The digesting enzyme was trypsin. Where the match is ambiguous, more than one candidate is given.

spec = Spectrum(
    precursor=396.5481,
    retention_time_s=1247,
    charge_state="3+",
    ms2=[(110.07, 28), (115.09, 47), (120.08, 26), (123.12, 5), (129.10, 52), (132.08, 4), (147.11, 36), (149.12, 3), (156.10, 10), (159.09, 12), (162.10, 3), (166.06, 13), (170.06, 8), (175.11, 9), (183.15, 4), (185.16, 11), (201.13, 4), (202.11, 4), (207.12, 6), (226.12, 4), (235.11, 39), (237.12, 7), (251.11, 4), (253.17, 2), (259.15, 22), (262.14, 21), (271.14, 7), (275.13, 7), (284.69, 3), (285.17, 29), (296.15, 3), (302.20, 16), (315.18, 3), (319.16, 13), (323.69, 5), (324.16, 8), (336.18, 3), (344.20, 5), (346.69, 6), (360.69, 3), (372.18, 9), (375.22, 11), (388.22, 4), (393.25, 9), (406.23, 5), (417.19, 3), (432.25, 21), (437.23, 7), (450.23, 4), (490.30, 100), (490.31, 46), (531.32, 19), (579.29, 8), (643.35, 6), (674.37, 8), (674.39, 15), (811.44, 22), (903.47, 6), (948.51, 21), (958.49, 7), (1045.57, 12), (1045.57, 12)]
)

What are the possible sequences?
1) AAPHHWLLDK 99%

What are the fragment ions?
imm(H) = 110.07; a2 = 115.09; y1 = 147.11; imm(W) = 159.09; y2 = 262.14; PHH internal = 372.18; y3 = 375.22; y6++ = 406.23; HWL internal = 437.23; y5 = 674.39; y6 = 811.44; y7 = 948.51; y8 = 1045.57